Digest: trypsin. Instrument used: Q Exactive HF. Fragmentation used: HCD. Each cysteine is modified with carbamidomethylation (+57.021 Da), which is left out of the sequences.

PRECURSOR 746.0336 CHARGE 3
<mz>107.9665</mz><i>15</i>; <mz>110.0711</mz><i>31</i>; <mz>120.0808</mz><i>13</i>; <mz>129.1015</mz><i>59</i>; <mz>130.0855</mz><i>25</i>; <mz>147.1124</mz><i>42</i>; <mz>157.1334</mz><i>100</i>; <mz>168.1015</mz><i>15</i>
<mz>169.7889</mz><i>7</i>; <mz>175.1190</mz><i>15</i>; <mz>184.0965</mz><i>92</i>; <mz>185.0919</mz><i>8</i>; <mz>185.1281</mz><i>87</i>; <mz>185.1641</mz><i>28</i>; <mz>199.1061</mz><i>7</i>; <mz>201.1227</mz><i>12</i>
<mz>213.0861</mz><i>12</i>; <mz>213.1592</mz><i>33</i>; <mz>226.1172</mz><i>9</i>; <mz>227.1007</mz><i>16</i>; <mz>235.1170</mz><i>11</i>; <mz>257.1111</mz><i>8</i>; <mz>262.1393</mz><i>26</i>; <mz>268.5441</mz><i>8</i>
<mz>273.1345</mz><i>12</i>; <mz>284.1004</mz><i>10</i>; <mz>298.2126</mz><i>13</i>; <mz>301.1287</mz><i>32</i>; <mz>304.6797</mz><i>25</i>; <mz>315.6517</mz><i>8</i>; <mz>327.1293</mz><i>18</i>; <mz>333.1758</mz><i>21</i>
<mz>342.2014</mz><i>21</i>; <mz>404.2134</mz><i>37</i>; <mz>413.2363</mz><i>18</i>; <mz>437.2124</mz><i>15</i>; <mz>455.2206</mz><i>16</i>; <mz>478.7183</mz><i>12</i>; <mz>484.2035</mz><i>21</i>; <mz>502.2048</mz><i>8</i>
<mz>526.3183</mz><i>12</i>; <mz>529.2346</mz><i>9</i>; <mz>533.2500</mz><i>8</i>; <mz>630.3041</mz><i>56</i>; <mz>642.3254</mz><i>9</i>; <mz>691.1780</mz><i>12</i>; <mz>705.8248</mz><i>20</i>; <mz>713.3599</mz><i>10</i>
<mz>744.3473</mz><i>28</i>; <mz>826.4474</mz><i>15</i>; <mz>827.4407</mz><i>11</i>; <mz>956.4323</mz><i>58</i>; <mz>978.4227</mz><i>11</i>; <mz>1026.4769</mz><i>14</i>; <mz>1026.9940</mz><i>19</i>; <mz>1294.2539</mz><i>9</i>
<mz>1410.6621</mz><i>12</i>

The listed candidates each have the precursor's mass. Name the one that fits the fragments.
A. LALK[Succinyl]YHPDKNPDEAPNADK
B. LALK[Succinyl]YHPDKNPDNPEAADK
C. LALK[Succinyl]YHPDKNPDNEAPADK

Choose B, LALK[Succinyl]YHPDKNPDNPEAADK. b and y ions matched to peaks: 13 for A, 16 for B and 14 for C.

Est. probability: 99%
Ions assigned:
- 147.1124: y1
- 262.1393: y2
- 333.1758: y3
- 404.2134: y4
- 533.2500: y5
- 630.3041: y6
- 744.3473: y7
- 956.4323: y9
- 478.7183: y9^2
- 1410.6621: y13
- 705.8248: y13^2
- 1026.4769: y17^2
- 185.1281: b2
- 298.2126: b3
- 526.3183: b4
- 826.4474: b6
- 129.1015: y1-18
- 130.0855: y1-17
- 157.1334: a2
- 185.0919: internal PD-28
- 199.1061: internal PE-28
- 213.0861: internal PD
- 227.1007: internal PE
- 235.1170: internal HP
- 273.1345: internal YH-28
- 301.1287: internal YH
- 327.1293: internal NPD
- 342.2014: internal LK[Succinyl]
- 413.2363: internal ALK[Succinyl]
- 455.2206: internal PDKN
- 484.2035: internal PEAAD
- 642.3254: internal LK[Succinyl]YH
- 110.0711: Imm-H